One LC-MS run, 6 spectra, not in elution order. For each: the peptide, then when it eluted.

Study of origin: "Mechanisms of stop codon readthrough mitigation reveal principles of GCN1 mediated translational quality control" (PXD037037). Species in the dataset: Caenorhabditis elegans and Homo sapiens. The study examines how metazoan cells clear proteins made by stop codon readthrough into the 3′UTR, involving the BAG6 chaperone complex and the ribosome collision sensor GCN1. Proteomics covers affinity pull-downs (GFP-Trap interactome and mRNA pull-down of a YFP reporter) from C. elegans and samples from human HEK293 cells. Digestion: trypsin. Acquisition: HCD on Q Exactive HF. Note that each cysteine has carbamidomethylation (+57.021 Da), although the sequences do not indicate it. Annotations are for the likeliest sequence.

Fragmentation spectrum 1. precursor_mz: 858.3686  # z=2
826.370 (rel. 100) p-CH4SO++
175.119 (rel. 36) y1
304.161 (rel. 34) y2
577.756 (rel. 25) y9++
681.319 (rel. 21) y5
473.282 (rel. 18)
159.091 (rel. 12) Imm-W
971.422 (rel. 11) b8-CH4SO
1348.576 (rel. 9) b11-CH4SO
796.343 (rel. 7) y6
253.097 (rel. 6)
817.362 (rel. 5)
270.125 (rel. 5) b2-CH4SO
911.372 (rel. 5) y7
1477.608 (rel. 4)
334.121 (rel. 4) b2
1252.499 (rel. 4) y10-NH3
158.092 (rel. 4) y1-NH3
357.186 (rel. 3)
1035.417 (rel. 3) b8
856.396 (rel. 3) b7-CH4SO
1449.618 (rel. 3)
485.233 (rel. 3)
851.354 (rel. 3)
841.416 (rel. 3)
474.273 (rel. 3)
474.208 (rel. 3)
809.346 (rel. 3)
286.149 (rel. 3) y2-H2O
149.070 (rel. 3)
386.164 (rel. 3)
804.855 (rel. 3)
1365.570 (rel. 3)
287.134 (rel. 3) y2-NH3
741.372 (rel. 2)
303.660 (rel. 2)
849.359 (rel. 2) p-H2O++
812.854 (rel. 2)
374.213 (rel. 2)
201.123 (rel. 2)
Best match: WM[Oxidation]IDSRDDFTEER
Chance of being right: 99%
Eluted at 56.0 min

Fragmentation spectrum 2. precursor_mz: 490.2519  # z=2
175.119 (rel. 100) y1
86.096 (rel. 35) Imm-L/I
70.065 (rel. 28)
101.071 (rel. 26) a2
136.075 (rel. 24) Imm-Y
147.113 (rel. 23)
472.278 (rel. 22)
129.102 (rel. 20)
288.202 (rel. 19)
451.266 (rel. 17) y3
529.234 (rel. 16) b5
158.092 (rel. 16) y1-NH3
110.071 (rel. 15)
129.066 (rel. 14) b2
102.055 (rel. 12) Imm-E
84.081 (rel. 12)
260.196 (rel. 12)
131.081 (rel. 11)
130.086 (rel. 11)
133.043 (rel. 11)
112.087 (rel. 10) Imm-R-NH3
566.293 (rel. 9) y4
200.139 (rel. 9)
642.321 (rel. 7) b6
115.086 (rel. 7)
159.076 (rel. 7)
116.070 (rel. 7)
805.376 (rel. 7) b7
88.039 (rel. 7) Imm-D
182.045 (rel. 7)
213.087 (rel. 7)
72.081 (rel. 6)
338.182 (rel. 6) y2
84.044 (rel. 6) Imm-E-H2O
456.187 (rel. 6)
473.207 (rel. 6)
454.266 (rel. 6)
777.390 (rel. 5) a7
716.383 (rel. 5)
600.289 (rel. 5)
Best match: GAERDLYR
Chance of being right: 99%
Eluted at 15.0 min

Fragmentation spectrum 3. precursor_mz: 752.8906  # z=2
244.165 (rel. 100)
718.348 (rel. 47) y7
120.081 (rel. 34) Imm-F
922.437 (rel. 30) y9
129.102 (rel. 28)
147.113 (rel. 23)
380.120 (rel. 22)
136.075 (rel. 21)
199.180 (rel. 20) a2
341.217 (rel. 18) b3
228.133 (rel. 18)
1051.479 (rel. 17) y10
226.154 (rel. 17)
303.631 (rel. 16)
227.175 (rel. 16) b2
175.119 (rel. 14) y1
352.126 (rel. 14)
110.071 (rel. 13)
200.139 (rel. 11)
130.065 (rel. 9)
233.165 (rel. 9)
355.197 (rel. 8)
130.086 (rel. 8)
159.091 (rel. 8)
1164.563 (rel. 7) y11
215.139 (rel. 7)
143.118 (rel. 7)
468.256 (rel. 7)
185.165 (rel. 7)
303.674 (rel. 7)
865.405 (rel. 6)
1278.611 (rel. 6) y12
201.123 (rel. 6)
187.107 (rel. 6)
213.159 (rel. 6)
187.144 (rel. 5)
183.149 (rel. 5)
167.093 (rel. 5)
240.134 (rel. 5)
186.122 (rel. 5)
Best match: LLNLEGFPSGSQSR
Chance of being right: 99%
Eluted at 77.7 min

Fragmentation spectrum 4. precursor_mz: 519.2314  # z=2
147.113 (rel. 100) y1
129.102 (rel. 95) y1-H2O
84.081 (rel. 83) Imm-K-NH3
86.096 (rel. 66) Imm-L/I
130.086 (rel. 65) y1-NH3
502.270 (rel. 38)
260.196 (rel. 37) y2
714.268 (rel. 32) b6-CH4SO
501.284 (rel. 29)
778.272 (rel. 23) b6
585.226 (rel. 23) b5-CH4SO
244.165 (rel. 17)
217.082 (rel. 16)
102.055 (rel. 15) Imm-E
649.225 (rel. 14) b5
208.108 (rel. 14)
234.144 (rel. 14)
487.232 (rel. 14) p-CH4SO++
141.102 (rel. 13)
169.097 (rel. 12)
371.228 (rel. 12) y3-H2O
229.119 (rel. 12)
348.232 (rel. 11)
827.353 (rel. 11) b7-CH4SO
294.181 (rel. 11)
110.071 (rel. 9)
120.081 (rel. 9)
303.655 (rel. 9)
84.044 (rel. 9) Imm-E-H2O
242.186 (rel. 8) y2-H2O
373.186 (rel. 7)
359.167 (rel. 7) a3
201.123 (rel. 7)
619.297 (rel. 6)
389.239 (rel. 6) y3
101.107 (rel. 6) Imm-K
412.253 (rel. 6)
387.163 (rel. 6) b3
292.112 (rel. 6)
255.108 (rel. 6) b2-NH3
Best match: DRDM[Oxidation]DELK
Chance of being right: 99%
Eluted at 9.8 min

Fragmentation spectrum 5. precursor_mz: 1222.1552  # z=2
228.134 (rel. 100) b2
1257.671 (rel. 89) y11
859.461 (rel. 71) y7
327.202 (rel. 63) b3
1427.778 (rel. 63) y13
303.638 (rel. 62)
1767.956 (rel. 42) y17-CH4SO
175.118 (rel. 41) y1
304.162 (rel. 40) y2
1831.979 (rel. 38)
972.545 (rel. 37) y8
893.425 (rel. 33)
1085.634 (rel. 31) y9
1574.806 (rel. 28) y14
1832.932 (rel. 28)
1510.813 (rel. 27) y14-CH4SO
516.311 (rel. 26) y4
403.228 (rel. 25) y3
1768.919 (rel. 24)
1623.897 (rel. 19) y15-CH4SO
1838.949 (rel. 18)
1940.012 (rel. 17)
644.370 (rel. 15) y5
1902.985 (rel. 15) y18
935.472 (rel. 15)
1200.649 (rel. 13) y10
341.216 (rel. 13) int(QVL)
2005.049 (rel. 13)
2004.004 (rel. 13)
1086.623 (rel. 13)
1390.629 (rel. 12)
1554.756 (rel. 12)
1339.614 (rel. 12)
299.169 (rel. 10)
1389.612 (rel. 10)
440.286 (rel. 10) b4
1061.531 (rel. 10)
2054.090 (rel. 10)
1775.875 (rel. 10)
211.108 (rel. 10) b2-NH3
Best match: VQVLTAGSLM[Oxidation]GLGDIISQQLVER
Chance of being right: 90%
Eluted at 129.8 min

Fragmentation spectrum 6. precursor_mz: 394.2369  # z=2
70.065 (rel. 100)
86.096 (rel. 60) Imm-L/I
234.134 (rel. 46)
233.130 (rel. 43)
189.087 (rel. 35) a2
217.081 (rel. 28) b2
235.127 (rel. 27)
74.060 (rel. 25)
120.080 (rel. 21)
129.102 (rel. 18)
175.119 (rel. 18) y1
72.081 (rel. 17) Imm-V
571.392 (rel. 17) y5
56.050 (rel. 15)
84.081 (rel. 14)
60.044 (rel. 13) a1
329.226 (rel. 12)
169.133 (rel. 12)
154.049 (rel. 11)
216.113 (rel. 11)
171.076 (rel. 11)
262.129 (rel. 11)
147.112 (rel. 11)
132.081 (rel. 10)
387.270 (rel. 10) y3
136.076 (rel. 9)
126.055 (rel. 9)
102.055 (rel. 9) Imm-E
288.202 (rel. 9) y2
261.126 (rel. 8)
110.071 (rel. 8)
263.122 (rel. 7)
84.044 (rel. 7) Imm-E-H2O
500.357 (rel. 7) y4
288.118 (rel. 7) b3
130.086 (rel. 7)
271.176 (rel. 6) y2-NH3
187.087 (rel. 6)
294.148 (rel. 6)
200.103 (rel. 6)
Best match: SEALVLR
Chance of being right: 95%
Lower-ranked matches: SEALVIR (5%)
Mass alone cannot separate the I and L versions.
Eluted at 39.8 min